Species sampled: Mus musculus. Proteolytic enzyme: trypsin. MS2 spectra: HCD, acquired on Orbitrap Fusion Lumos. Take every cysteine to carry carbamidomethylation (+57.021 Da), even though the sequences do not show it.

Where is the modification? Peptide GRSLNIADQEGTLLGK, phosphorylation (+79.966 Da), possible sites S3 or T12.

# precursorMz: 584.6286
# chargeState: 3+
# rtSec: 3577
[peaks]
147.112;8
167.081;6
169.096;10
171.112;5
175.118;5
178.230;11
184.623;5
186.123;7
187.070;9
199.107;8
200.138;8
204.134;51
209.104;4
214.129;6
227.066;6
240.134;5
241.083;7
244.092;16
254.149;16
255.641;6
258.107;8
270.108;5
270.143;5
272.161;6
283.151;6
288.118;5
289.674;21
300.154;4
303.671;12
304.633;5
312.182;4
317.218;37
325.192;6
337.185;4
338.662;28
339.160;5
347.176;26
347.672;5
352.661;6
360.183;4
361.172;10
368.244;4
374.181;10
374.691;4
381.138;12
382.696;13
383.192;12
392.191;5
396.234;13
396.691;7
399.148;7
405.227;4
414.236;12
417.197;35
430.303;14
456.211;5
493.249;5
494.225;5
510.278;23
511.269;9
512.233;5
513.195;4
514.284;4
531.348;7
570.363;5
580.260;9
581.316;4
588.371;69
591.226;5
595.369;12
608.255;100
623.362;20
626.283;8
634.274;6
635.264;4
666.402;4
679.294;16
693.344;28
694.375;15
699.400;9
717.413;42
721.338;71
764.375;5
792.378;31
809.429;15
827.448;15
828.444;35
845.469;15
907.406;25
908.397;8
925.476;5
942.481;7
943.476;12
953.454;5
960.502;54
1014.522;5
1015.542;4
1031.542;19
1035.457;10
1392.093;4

y6 at 588.371, b5 at 608.255 and b6 at 721.338 will fit S3 but will not fit T12. Answer: S3 (GRS[Phospho]LNIADQEGTLLGK).

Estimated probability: 99%
Fragment matches:
- b5, 608.255
- b6, 721.338
- y6, 588.371
- y9, 960.502
- y2, 204.134
- y7, 717.413
- y3, 317.218
- y8-NH3, 828.444
- b7, 792.378
- a6, 693.344
- b8, 907.406
- b5-H3PO4, 510.278
- b6-H3PO4, 623.362
- y10, 1031.542
- int DQ, 244.092
- int GTL-H2O, 254.149
- b8-H3PO4, 809.429
- y8, 845.469
- y8-H2O, 827.448
- y4, 430.303
- b4-H3PO4, 396.234
- y8-H2O++, 414.236
- y9-NH3, 943.476
- b9, 1035.457
- b6++, 361.172
- a5, 580.260
- int AD, 187.070
- y7-H2O, 699.400
- y1, 147.112
- int QE, 258.107
- y5, 531.348
- y2-H2O, 186.123
- y9-H2O, 942.481
- b7++, 396.691
- b2, 214.129
- b5-H3PO4++, 255.641
- b6-NH3++, 352.661
- b3-H3PO4, 283.151
- int GTL, 272.161
- y10-NH3, 1014.522
- int EGT, 288.118
- b5-NH3, 591.226
- b5++, 304.633
- int LG, 171.112
- int EGT-H2O, 270.108
- a7, 764.375
- y6-H2O, 570.363
- int IAD, 300.154
- b6-H3PO4++, 312.182